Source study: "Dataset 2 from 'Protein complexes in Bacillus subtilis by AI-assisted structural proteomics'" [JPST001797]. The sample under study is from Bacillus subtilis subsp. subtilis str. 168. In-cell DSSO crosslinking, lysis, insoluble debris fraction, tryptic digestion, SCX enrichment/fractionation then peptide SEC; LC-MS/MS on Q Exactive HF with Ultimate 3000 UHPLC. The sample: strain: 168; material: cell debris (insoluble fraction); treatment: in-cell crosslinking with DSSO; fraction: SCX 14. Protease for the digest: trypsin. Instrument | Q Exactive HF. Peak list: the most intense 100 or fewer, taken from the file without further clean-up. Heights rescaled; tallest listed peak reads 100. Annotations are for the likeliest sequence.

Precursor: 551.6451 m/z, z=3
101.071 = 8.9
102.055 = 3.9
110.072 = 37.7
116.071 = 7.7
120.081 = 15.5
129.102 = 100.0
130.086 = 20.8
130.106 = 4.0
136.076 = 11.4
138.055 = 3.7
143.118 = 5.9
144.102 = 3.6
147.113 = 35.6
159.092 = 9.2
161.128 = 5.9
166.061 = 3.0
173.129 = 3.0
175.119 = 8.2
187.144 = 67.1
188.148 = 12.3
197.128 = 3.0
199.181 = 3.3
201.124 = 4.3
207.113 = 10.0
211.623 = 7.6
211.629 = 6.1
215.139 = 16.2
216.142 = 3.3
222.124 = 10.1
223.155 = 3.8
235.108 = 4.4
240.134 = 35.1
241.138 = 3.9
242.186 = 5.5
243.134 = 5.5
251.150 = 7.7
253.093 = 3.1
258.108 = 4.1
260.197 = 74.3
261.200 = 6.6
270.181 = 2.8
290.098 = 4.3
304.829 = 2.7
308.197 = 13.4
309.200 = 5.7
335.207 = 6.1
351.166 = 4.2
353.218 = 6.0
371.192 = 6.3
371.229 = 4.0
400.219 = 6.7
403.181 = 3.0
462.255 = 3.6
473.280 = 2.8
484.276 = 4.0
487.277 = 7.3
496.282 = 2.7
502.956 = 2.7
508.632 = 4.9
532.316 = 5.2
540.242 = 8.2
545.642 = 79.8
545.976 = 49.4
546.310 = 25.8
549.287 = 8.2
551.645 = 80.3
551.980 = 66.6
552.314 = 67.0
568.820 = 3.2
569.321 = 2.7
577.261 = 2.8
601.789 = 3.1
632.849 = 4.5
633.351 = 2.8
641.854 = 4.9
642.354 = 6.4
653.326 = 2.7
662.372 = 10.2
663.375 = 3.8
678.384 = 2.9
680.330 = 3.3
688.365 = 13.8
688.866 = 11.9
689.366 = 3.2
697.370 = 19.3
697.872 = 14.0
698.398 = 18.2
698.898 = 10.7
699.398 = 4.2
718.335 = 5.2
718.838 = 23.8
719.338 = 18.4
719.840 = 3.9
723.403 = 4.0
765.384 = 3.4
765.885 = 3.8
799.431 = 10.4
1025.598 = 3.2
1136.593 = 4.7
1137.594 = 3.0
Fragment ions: 147.113: y(1) +K | 260.197: y(2) +L | 462.255: y(4) +SD | 549.287: y(5) +S | 662.372: y(6) +L | 799.431: y(7) +H | 400.219: y(7)++ | 1025.598: y(9) +LL | 641.854: y(11)++ +EQ | 698.398: y(12)++ +L | 508.632: y(13)+++ +K | 371.229: b(3) +EKL | 496.282: b(8)++ | 697.370: b(12)++ | 129.102: y(1)-H2O | 130.086: y(1)-NH3 | 242.186: y(2)-H2O | 568.820: y(10)-NH3++ | 632.849: y(11)-H2O++ | 240.134: b(2)-H2O | 353.218: b(3)-H2O | 723.403: b(6)-H2O | 487.277: b(8)-H2O++ | 688.365: b(12)-H2O++ | 102.055: a(1) | 545.642: precursor-H2O+++ | 551.645: precursor+++ | 173.129: LS-CO internal | 201.124: LS internal | 215.139: LE-CO internal | 223.155: LH-CO internal | 243.134: LE internal | 251.150: LH internal | 258.108: EQ internal | 290.098: SSD internal | 371.192: LEQ internal | 403.181: LSSD internal | 484.276: LEQL internal | 101.071: Imm-Q | 110.072: Imm-H | 130.106: y(1)-H2O M+1 | 216.142: LE-CO internal M+1 | 241.138: b(2)-H2O M+1 | 261.200: y(2) M+1 | 545.976: precursor-H2O+++ M+1 | 546.310: precursor-H2O+++ M+2 | 551.980: precursor+++ M+1 | 552.314: precursor+++ M+2 | 569.321: y(10)-NH3++ M+1 | 633.351: y(11)-H2O++ M+1 | 642.354: y(11)++ M+1 | 663.375: y(6) M+1 | 688.866: b(12)-H2O++ M+1 | 689.366: b(12)-H2O++ M+2 | 697.872: b(12)++ M+1 | 698.898: y(12)++ M+1 | 699.398: y(12)++ M+2
Best match: EKLEQLLHLSSDLK - 99%
Molecular formula: C73H125N19O24; Monoisotopic mass: 1651.9145 Da; Explained intensity: 74%; Backbone bonds with an ion: 10 of 13; Species: Bacillus subtilis; Measured neutral mass: 1651.913 Da